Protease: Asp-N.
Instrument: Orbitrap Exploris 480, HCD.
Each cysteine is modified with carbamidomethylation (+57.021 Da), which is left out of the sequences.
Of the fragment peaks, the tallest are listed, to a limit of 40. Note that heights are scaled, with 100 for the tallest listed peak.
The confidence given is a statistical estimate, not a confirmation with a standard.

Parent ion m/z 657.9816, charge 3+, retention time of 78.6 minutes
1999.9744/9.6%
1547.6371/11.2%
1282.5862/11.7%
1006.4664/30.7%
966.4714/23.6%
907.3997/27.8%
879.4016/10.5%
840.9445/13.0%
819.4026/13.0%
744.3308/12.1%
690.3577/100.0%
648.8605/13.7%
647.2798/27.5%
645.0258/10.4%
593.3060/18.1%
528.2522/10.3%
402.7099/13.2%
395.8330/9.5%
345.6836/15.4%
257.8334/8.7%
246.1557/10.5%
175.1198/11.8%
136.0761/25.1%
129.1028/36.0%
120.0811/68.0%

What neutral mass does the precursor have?
1970.923 Da, found by subtracting 1.00728 from the m/z and multiplying the difference by 3.

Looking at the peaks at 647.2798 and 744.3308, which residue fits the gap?
It works out to 97.0510, which fits proline (P) (residue mass 97.0528).

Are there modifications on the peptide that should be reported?
No modification to report.

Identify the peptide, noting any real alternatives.
DYRPDPYVFEPSYAPR, probability 99%

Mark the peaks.
ion	m/z
y1	175.12
y5	593.31
y6	690.36
y6++	345.68
y7	819.40
y8	966.47
b5	647.28
b6	744.33
b7	907.40
b8	1006.47
b10	1282.59
a7	879.40
immonium F	120.08
immonium Y	136.08

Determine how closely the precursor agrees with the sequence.
Calc. m/z 657.9794, error +3.4 ppm.

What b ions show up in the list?
b5, b6, b7, b8 and b10.